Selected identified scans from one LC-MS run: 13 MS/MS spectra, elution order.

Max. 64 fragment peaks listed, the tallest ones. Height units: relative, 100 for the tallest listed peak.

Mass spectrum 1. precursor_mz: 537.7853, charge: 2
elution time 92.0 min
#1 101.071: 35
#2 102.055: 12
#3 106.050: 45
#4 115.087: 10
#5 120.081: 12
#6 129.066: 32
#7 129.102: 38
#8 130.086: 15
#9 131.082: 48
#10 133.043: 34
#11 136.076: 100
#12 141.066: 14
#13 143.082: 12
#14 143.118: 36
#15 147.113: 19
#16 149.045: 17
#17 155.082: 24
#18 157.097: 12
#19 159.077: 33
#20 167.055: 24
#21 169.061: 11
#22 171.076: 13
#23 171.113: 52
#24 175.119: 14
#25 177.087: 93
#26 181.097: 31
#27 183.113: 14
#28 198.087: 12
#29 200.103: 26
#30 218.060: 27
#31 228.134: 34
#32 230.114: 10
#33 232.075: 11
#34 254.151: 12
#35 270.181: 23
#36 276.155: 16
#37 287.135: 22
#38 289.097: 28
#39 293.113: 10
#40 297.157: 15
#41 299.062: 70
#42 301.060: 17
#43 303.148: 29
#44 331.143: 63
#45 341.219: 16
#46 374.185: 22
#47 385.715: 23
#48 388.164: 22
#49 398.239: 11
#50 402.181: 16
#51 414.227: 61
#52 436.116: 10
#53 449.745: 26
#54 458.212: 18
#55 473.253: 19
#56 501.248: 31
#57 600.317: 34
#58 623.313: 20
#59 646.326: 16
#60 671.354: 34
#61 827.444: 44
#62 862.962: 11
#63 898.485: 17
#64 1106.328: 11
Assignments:
- y(2), 177.087
- b(3), 331.143
- b(2), 171.113
- y(1), 106.050
- b(9), 827.444
- a(2), 143.118
- imm. C(cam), 133.043
- internal AVG, 228.134
- b(6), 600.317
- b(7), 671.354
- y(2)-H2O, 159.077
- b(5), 501.248
- a(3), 303.148
- internal AC[+57.0215]G, 289.097
- internal GAA, 200.103
- internal GIV, 270.181
- y(4)-H2O, 287.135
- b(4), 388.164
- a(5), 473.253
- b(10), 898.485
- internal AC[+57.0215]GI, 402.181
- internal GIVA, 341.219
- y(3)-H2O, 230.114
Best candidate: VAC[+57.0215]GIVAVGAAS [secure, 99%]
Modified residues: carbamidomethylation on C3; Molecular formula: C45H79N13O15S; Species: Brugia malayi

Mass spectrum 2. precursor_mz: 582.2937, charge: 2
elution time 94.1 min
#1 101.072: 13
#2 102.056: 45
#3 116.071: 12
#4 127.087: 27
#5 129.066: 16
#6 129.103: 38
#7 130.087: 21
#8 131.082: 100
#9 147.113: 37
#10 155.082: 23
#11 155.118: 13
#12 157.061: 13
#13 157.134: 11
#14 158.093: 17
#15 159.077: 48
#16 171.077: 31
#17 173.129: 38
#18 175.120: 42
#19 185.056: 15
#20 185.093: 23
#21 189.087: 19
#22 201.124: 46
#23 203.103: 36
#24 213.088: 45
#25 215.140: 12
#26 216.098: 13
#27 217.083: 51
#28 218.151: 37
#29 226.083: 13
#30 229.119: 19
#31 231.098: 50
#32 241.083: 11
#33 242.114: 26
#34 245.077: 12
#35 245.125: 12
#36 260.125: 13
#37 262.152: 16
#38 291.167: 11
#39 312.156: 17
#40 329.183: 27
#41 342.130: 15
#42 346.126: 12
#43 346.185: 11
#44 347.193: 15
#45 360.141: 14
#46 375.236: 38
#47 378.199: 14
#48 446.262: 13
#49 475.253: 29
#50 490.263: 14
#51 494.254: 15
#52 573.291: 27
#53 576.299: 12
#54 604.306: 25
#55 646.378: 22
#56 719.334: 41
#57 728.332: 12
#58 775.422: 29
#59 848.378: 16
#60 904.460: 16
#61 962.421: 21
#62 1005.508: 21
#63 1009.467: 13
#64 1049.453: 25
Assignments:
- a(2), 131.082
- b(2), 159.077
- y(2)-NH3, 201.124
- imm. E, 102.056
- y(1)-H2O, 129.103
- y(2), 218.151
- y(1), 147.113
- y(7), 775.422
- precursor-H2O++, 573.291
- y(3)-H2O, 329.183
- b(3)-H2O, 242.114
- y(6), 646.378
- y(9), 1005.508
- y(1)-NH3, 130.087
- y(8), 904.460
- internal TEE-H2O, 342.130
- y(3), 347.193
- y(9)-H2O++, 494.254
- internal TEE, 360.141
- b(3), 260.125
- y(4), 446.262
Best candidate: SATEETVVEAK [secure, 99%]
Modified residues: none; Molecular formula: C48H82N12O21; Species: Brugia malayi

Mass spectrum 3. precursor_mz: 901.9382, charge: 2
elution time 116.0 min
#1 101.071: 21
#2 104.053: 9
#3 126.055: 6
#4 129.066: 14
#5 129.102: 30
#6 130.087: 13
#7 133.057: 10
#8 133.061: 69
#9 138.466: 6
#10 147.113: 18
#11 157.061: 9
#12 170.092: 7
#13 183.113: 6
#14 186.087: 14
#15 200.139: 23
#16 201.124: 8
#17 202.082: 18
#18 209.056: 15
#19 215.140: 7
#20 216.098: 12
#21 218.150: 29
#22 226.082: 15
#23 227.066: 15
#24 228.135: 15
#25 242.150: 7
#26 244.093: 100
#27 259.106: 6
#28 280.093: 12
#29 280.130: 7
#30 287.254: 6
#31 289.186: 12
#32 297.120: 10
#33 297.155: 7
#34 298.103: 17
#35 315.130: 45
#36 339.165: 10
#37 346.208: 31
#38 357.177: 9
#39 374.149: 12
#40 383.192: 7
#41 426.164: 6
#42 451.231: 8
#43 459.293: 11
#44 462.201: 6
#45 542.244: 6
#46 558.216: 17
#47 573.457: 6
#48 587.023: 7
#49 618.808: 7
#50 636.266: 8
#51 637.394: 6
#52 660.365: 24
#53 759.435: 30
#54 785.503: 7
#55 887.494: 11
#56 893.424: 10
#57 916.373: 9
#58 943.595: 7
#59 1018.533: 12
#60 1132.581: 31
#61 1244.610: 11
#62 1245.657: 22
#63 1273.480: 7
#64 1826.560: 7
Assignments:
- b(2), 244.093
- b(3), 315.130
- y(4), 346.208
- y(11), 1132.581
- y(1)-H2O, 129.102
- y(8), 759.435
- y(2), 218.150
- y(7), 660.365
- y(2)-H2O, 200.139
- y(12), 1245.657
- imm. Q, 101.071
- y(1), 147.113
- internal SN, 202.082
- b(5), 558.216
- b(3)-NH3, 298.103
- b(2)-NH3, 227.066
- internal LN, 228.135
- b(2)-H2O, 226.082
- internal GA, 129.066
- internal AN, 186.087
- y(1)-NH3, 130.087
- y(10), 1018.533
- internal NMQ, 374.149
- y(3), 289.186
- a(2), 216.098
- y(9), 887.494
- y(5), 459.293
- b(3)-H2O, 297.120
- internal NEL-H2O, 339.165
- precursor-NH3++, 893.424
- internal NEL, 357.177
- imm. M, 104.053
- y(2)-NH3, 201.124
- internal LGA, 242.150
Best candidate: DQANELNMQVSNLGAAK [secure, 99%]
Modified residues: none; Molecular formula: C73H123N23O28S

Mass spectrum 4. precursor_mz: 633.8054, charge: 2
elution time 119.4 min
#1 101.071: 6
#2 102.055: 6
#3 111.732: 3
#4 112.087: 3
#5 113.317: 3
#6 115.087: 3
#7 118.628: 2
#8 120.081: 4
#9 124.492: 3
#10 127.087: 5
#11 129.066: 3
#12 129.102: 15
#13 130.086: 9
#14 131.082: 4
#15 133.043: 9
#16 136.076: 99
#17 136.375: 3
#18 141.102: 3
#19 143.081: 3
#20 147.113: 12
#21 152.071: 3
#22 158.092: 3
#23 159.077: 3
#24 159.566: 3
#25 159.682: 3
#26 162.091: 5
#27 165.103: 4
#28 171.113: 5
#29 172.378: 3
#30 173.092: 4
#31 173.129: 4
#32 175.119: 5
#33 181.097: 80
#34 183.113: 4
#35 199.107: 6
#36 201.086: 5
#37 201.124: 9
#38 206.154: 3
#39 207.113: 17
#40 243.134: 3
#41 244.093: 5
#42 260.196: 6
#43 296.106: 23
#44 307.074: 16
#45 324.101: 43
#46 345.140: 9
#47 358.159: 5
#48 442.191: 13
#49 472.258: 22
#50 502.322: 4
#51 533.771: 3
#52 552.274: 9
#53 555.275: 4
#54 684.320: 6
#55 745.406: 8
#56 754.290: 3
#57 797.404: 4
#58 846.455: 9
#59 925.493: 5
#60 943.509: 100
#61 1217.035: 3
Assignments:
- y(8), 943.509
- imm. Y, 136.076
- internal PT-H2O, 181.097
- b(2), 324.101
- a(2), 296.106
- y(8)++, 472.258
- y(1)-H2O, 129.102
- internal PTQD, 442.191
- y(1), 147.113
- y(9)++, 552.274
- y(1)-NH3, 130.086
- internal TQD, 345.140
- imm. C(cam), 133.043
- y(7), 846.455
- y(6), 745.406
- internal PTQDLE, 684.320
- imm. Q, 101.071
- y(2), 260.196
- internal PT, 199.107
- imm. E, 102.055
- internal PT-CO, 171.113
- internal QD, 244.093
- internal DLE, 358.159
- y(8)-H2O, 925.493
- y(4), 502.322
- internal PTQDL, 555.275
- internal LE, 243.134
Best candidate: YC[+57.0215]PTQDLELK [secure, 99%]
Modified residues: carbamidomethylation on C2; Molecular formula: C55H87N13O19S; Species: Brugia malayi

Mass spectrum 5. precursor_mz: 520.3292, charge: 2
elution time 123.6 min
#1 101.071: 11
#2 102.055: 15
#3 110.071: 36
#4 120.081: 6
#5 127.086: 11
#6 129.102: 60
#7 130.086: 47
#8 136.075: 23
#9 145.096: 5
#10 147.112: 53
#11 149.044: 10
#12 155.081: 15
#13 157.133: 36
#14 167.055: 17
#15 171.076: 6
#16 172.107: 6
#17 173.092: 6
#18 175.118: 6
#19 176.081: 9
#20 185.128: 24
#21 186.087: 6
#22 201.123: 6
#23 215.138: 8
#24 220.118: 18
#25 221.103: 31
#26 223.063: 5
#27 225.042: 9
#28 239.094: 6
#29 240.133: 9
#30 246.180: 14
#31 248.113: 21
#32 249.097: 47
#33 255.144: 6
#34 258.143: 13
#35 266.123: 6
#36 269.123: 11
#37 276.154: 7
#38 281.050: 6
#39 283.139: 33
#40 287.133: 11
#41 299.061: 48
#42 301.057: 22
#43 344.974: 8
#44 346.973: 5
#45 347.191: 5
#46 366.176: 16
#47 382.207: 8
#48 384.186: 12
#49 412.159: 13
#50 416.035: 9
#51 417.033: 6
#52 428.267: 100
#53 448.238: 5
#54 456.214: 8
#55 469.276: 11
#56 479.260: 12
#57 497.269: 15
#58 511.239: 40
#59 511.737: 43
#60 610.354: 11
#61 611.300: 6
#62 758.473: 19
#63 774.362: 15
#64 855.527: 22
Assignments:
- y(8)++, 428.267
- y(1)-H2O, 129.102
- y(1), 147.112
- y(1)-NH3, 130.086
- a(2), 157.133
- internal PGQ, 283.139
- b(2), 185.128
- y(8), 855.527
- y(7), 758.473
- internal PGQTL, 497.269
- y(2), 246.180
- internal PGQT, 384.186
- imm. Q, 101.071
- internal PGQTLI, 610.354
- internal GQT-H2O, 269.123
- internal GQT, 287.133
Best candidate: IAPGQTLIVK [probable, 90%]
Modified residues: none; Molecular formula: C48H86N12O13; Species: Brugia malayi
Probable co-eluting peptide: QHYYTAEK/2 at m/z 520.25, with b(2) 266.123, y(2) 276.154, y(3) 347.191, y(4) 448.238, y(5) 611.300, y(6) 774.362

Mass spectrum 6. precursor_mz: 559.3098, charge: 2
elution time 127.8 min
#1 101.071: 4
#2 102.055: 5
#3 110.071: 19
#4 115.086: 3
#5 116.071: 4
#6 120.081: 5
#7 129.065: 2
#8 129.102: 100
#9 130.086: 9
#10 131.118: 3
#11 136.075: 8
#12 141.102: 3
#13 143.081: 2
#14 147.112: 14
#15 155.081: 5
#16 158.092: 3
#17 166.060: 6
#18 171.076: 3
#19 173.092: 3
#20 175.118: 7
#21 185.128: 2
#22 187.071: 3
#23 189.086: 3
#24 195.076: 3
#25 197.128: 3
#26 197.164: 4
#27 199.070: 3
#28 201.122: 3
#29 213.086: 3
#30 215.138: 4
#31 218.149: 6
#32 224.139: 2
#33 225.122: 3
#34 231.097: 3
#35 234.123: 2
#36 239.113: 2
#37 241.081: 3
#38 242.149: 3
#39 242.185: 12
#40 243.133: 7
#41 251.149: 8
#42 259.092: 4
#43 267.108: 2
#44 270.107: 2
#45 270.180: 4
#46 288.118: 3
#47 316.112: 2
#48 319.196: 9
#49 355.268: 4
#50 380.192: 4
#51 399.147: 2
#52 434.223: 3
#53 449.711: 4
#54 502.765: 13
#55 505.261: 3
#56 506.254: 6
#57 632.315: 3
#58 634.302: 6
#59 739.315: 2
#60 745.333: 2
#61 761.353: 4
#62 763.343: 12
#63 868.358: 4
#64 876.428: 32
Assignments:
- y(1)-H2O, 129.102
- y(8), 876.428
- y(1), 147.112
- y(9)++, 502.765
- b(2), 242.185
- y(7), 763.343
- y(1)-NH3, 130.086
- y(3), 319.196
- y(2), 218.149
- y(6), 634.302
- imm. E, 102.055
- b(3), 355.268
- y(5), 505.261
- internal ADT, 288.118
- y(4), 434.223
- y(2)-NH3, 201.122
- internal EAD, 316.112
- internal ADT-H2O, 270.107
- y(7)-H2O, 745.333
Best candidate: IKIEEADTAK [secure, 99%]
Modified residues: none; Molecular formula: C48H84N12O18

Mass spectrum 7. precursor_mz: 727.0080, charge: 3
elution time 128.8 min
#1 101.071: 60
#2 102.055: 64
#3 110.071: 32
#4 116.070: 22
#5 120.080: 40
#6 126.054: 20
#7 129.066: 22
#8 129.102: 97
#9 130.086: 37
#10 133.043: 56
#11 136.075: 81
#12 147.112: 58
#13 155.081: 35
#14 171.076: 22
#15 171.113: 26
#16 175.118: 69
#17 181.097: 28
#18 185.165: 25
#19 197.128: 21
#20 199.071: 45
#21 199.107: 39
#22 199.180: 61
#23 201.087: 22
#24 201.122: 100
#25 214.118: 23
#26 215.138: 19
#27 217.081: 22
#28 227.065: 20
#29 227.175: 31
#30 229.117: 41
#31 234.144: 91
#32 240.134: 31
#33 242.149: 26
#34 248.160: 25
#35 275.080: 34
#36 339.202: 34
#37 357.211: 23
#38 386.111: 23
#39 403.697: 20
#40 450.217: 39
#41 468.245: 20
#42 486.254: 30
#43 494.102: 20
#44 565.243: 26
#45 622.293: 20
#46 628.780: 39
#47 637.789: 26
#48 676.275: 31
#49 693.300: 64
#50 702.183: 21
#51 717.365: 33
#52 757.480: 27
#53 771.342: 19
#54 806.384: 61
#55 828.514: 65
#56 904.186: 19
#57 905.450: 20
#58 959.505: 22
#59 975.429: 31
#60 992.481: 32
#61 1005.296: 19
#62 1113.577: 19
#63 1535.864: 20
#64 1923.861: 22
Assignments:
- y(1)-H2O, 129.102
- y(2), 234.144
- y(6), 693.300
- a(1), 102.055
- y(7), 806.384
- imm. Q, 101.071
- y(1), 147.112
- imm. C(cam), 133.043
- b(11)-H2O++, 628.780
- y(4), 450.217
- y(1)-NH3, 130.086
- b(3)-H2O, 339.202
- y(9), 992.481
- b(2)-H2O, 240.134
- y(6)-NH3, 676.275
- b(4), 486.254
- b(11)++, 637.789
- y(5), 565.243
- b(3), 357.211
- y(7)++, 403.697
- y(8), 905.450
- b(4)-H2O, 468.245
Best candidate: EKVEVC[+57.0215]NQAESVIQDTDSK [secure, 99%]
Modified residues: carbamidomethylation on C6; Molecular formula: C88H147N25O37S

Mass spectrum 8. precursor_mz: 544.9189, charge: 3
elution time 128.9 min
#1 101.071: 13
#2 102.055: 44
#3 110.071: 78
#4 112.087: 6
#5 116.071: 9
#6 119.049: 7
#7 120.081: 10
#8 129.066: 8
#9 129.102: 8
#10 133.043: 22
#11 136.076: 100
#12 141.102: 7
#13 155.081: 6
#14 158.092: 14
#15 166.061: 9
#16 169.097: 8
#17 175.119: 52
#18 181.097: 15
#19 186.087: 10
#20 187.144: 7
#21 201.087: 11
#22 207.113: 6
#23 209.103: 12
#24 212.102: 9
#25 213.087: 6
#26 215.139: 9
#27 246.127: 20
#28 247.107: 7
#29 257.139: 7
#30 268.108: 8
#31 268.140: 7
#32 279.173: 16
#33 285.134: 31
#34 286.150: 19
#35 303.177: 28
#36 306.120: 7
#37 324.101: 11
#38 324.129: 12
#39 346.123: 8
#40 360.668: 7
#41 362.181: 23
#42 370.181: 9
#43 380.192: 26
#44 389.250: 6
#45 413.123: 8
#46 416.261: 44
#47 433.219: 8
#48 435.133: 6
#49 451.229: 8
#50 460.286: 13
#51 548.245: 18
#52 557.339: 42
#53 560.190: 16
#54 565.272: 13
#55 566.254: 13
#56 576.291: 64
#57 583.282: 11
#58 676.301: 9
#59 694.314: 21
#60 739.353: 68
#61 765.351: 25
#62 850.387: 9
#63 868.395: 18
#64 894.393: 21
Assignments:
- imm. Y, 136.076
- imm. H, 110.071
- y(5), 739.353
- y(4), 576.291
- y(1), 175.119
- a(1), 102.055
- y(3), 416.261
- y(2), 303.177
- b(3), 380.192
- b(7), 765.351
- b(3)-H2O, 362.181
- imm. C(cam), 133.043
- b(8), 894.393
- b(6), 694.314
- y(2)-NH3, 286.150
- b(5)-H2O, 548.245
- y(6), 868.395
- y(1)-NH3, 158.092
- b(5), 566.254
- imm. Q, 101.071
- internal HA, 209.103
- internal HAD, 324.129
- internal YC[+57.0215], 324.101
- internal AE, 201.087
- y(6)-H2O, 850.387
- a(2), 215.139
- b(6)-H2O, 676.301
- y(5)++, 370.181
- b(4)-H2O, 433.219
- b(4), 451.229
- imm. R-NH3, 112.087
Best candidate: ELHADQAEYC[+57.0215]IQR [secure, 99%]
Modified residues: carbamidomethylation on C10; Molecular formula: C68H105N21O24S; Species: Brugia malayi
Probable co-eluting peptide: FHC[+57.0215]DPNSDTPATIR/3 at m/z 544.25, with b(2) 285.134, y(3) 389.250, y(4) 460.286, y(5) 557.339, b(4) 560.190

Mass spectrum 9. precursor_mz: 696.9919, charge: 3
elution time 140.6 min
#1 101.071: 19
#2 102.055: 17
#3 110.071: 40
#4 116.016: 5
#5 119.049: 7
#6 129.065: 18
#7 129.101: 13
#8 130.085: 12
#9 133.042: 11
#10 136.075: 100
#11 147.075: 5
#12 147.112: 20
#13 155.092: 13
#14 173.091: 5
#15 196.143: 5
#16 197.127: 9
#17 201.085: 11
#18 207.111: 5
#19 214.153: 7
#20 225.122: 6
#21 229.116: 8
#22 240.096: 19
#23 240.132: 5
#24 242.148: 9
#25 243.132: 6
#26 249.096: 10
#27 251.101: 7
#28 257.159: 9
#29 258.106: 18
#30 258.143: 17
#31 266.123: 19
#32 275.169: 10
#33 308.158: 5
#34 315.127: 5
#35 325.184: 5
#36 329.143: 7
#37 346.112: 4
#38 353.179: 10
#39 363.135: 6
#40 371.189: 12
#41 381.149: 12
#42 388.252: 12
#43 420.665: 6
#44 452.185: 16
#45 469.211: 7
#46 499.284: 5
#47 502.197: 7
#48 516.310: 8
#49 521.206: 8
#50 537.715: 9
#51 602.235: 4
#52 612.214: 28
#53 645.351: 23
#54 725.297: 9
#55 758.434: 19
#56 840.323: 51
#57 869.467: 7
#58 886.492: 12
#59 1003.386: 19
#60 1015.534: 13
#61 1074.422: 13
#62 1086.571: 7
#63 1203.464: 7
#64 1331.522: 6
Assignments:
- imm. Y, 136.075
- b(7), 840.323
- imm. H, 110.071
- b(5), 612.214
- y(5), 645.351
- y(1), 147.112
- internal EQ-H2O, 240.096
- imm. Q, 101.071
- b(8), 1003.386
- y(6), 758.434
- b(2), 266.123
- internal EQ, 258.106
- imm. E, 102.055
- y(2)-NH3, 258.143
- b(4), 452.185
- b(9), 1074.422
- y(1)-H2O, 129.101
- y(8), 1015.534
- b(3), 381.149
- y(7), 886.492
- y(1)-NH3, 130.085
- internal EQI, 371.189
- y(3), 388.252
- internal AE, 201.085
- imm. C(cam), 133.042
- internal EQI-H2O, 353.179
- y(2), 275.169
- b(2)-NH3, 249.096
- internal QI, 242.148
- b(6), 725.297
- y(2)-H2O, 257.159
- b(9)++, 537.715
- y(4), 516.310
- internal LD, 229.116
- b(8)++, 502.197
- b(10), 1203.464
- y(9), 1086.571
- y(7)-NH3, 869.467
- internal QI-CO, 214.153
- internal AEQ, 329.143
- b(7)++, 420.665
- b(3)-H2O, 363.135
- b(11), 1331.522
- internal IE, 243.132
- internal IE-H2O, 225.122
- y(4)-NH3, 499.284
- internal QDA, 315.127
- internal AE-CO, 173.091
- b(10)++, 602.235
Best candidate: HQDAC[+57.0215]LDYAEQIEQLQK [secure, 99%]
Modified residues: carbamidomethylation on C5; Molecular formula: C88H137N25O32S

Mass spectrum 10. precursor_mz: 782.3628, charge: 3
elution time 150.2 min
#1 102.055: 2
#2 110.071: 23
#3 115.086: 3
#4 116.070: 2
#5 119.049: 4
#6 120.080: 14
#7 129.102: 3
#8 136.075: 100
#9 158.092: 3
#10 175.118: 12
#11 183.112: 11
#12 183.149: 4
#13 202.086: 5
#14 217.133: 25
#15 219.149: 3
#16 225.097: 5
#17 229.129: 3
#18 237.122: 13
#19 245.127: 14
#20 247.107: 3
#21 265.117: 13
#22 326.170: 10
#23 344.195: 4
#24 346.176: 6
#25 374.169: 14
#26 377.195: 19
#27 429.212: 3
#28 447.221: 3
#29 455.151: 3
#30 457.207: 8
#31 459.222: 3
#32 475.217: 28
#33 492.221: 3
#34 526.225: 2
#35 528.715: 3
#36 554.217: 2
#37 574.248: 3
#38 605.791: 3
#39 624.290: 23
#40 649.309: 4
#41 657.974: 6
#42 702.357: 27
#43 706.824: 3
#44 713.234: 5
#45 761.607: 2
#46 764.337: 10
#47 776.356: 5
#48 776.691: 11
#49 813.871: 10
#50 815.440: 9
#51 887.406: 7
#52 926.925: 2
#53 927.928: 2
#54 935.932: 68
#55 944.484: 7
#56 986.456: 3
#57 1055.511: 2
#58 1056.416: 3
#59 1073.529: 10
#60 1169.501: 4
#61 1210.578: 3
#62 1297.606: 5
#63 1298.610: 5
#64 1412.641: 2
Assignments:
- imm. Y, 136.075
- y(16)++, 935.932
- b(4), 475.217
- y(6), 702.357
- internal PF-CO, 217.133
- imm. H, 110.071
- y(3), 377.195
- imm. F, 120.080
- internal PF, 245.127
- b(3), 374.169
- internal YT-CO, 237.122
- internal YT, 265.117
- y(1), 175.118
- a(2), 183.112
- precursor-NH3+++, 776.691
- y(14)++, 813.871
- y(9), 1073.529
- y(13)++, 764.337
- internal PLD, 326.170
- y(7), 815.440
- b(4)-H2O, 457.207
- y(15)++, 887.406
- y(8), 944.484
- a(3), 346.176
- y(17)+++, 657.974
- internal SH, 225.097
- y(11) 13C, 1298.610
- precursor-H2O+++, 776.356
- y(11), 1297.606
- y(11)++, 649.309
- internal PFV, 344.195
- y(4), 492.221
- y(17)++, 986.456
- internal YT-H2O, 247.107
- y(1)-NH3, 158.092
- y(2)-NH3, 229.129
- internal PFVDD, 574.248
- y(10)++, 605.791
- y(10), 1210.578
- a(4), 447.221
- internal DDSH, 455.151
- y(12)++, 706.824
- internal PFVD, 459.222
- y(16)-H2O++, 926.925
- imm. E, 102.055
- y(12), 1412.641
- y(9)-H2O, 1055.511
Best candidate: [-17.0265]-QVYTPFVDDSHEELPLDMAR [secure, 99%]
Modified residues: cyclisation to pyroglutamate on the N-terminus; Molecular formula: C104H153N25O35S; Species: Brugia malayi

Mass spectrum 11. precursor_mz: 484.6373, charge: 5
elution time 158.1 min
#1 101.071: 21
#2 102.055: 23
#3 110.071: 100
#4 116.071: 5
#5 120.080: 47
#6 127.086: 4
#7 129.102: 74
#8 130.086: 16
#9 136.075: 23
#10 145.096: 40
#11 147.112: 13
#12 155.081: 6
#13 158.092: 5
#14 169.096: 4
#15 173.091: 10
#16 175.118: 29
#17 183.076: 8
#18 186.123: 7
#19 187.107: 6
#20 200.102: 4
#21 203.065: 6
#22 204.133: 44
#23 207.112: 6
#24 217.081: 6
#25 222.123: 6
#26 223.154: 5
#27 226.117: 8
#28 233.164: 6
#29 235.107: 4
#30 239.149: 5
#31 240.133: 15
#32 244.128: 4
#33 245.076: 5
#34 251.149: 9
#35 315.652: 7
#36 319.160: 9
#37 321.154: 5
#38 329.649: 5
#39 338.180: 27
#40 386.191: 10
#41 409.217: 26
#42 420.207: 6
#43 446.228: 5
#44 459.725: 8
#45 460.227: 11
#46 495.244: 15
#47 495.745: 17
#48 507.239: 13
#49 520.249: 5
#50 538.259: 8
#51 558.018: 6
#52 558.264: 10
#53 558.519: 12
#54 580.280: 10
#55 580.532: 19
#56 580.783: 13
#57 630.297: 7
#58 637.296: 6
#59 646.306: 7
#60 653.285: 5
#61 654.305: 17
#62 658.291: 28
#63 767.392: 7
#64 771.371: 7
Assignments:
- imm. H, 110.071
- y(1)-H2O, 129.102
- imm. F, 120.080
- y(2), 204.133
- a(2), 145.096
- imm. E, 102.055
- imm. Q, 101.071
- y(6), 654.305
- y(1)-NH3, 130.086
- y(1), 147.112
- y(5), 507.239
- b(2), 173.091
- y(3), 319.160
- y(7), 767.392
- y(2)-H2O, 186.123
- y(4), 420.207
- b(11)++, 637.296
- b(2)-H2O, 155.081
- y(2)-NH3, 187.107
Best candidate: TAQKEELDKDDELHLFSTDGK [probable, 90%]
Modified residues: none; Molecular formula: C103H163N27O40

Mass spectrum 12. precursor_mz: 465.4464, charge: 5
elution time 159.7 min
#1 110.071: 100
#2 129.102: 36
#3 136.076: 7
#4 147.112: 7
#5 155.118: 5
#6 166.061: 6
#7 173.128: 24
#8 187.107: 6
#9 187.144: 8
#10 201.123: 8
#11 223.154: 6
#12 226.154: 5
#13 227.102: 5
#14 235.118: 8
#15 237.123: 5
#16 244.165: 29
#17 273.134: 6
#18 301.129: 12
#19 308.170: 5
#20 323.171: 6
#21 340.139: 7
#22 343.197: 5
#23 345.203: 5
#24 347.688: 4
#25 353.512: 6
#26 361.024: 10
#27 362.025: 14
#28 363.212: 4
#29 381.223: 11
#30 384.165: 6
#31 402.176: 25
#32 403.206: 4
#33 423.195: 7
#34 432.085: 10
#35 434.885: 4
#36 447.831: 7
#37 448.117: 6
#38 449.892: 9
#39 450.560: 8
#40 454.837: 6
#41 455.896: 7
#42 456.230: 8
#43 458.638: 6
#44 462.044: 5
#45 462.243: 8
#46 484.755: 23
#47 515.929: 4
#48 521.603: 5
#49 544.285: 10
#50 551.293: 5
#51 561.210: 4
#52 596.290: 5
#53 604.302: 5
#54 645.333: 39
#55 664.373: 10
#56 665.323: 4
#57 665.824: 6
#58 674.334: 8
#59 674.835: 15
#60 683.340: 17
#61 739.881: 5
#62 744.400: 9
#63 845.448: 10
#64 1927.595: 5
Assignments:
- imm. H, 110.071
- y(5), 645.333
- y(1)-H2O, 129.102
- y(2), 244.165
- internal TYH, 402.176
- internal TV-CO, 173.128
- b(13)++, 683.340
- internal YH, 301.129
- y(3), 381.223
- b(6), 664.373
- y(4), 544.285
- y(7), 845.448
- y(6), 744.400
- b(13)+++ 13C, 456.230
- internal HP, 235.118
- internal TV, 201.123
- b(13)-H2O++, 674.334
- precursor-NH3^5 13C, 462.243
- y(1), 147.112
- internal DVAH, 423.195
- imm. Y, 136.076
- b(13)+++, 455.896
- internal TYH-H2O, 384.165
- internal YH-CO, 273.134
- y(5)++, 323.171
- precursor-NH3^5, 462.044
- b(3), 343.197
- b(2)-NH3, 227.102
- b(14)++, 739.881
- internal VAH, 308.170
- b(11)++, 604.302
- y(2)-H2O, 226.154
- b(5), 551.293
- y(3)-H2O, 363.212
- b(11)+++, 403.206
Best candidate: KDVAHIKDNADGTITVTYHPK [secure, 99%]
Modified residues: none; Molecular formula: C102H163N29O33

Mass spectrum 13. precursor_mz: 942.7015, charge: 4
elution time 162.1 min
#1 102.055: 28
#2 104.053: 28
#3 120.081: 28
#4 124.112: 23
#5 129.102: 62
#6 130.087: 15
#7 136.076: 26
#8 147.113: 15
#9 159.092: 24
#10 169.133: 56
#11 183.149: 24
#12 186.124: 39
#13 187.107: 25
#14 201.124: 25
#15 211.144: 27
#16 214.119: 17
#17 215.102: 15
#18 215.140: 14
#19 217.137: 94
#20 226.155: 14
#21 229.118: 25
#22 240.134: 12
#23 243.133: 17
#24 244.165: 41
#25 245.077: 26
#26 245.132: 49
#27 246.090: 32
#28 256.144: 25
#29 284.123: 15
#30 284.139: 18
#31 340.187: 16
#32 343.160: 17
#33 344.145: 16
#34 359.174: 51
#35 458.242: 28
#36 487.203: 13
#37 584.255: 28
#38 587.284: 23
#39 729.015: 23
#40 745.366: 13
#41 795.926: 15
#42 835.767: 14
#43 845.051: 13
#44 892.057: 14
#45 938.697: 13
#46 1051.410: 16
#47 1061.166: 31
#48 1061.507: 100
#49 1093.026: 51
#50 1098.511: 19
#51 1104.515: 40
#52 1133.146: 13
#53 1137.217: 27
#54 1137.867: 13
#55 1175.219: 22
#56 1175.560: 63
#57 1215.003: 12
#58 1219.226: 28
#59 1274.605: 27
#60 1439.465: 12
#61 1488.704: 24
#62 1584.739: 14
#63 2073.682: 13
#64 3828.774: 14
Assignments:
- y(28)+++ 13C, 1061.507
- a(2), 217.137
- y(31)+++ 13C, 1175.560
- y(1)-H2O, 129.102
- b(3), 359.174
- y(19)++, 1093.026
- b(2), 245.132
- y(2), 244.165
- y(28)+++, 1061.166
- internal PLEED, 584.255
- imm. M, 104.053
- b(4), 458.242
- imm. E, 102.055
- y(11), 1274.605
- y(30)+++, 1137.217
- imm. W, 159.092
- y(13), 1488.704
- y(19)+++, 729.015
- b(5), 587.284
- y(31)+++, 1175.219
- internal NVE, 343.160
- internal ELP, 340.187
- internal DID, 344.145
- y(1)-NH3, 130.087
- y(1), 147.113
- y(2)-H2O, 226.155
- y(6), 745.366
- internal LEED, 487.203
Best candidate: IMNVEPWNGKDGELPLEEDIDVSDVDLDEEKPK [probable, 90%]
Modified residues: none; Molecular formula: C163H255N39O61S; Species: Brugia malayi

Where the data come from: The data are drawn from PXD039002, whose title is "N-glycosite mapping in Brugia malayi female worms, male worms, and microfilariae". The sample analysed here came from Brugia malayi. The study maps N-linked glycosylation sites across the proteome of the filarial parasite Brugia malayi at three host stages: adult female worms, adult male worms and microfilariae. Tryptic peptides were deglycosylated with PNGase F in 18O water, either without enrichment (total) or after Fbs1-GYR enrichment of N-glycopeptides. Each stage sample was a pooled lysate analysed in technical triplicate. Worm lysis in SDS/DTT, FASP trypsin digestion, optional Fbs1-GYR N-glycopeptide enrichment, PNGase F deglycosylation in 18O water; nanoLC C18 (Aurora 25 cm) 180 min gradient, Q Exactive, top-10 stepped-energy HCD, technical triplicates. Conditions of this sample: material: whole worms; time: adult male; treatment: PNGase F deglycosylation in 18O water; extract: total tryptic peptides (no enrichment). The digestion used trypsin. Measured on Q Exactive.